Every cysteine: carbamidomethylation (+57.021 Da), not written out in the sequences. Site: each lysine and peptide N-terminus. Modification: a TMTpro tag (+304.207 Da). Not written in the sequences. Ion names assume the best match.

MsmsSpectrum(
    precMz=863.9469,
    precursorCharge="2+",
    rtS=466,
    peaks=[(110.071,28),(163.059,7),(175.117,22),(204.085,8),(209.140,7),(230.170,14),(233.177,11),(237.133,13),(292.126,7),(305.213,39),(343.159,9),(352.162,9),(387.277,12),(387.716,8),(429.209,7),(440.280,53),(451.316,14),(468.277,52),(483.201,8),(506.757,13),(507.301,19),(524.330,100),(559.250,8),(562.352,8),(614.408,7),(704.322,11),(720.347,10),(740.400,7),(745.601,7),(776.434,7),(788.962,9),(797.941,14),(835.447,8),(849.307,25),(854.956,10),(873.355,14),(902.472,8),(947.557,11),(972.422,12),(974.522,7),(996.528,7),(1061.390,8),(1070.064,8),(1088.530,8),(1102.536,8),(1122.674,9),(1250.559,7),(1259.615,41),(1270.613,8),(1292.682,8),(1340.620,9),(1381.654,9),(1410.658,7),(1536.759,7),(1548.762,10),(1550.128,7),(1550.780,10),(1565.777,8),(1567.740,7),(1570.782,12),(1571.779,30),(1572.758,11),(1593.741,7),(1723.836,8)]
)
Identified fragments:
mz,ion
175.117,y1
387.277,y3
524.330,y4
1259.615,y11
468.277,b1
1088.530,b7
1340.620,b9
720.347,b10++
507.301,y4-NH3
440.280,a1
854.956,parent-H2O++
209.140,internal HV-CO
237.133,internal HV
343.159,internal PGST
352.162,internal DHV
483.201,internal MDHV
110.071,H immonium
305.213,tag ion
Potential peptides:
* YPGSTFMDHVLR (0.99)
Chemical formula: C72[13C]7H120N18[15N]2O21S
Explained intensity: 50%
Order not shown by the fragments: P2-M7

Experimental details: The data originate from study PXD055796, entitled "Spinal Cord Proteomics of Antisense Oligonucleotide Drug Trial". The sample is from Homo sapiens. Experimental condition: run type: fraction series; material: spinal cord tissue; extract: high-pH reversed-phase peptide fraction; fraction: 05. Proteins were proteolysed with trypsin. The instrument in this experiment was Orbitrap Astral; ions were fragmented by HCD.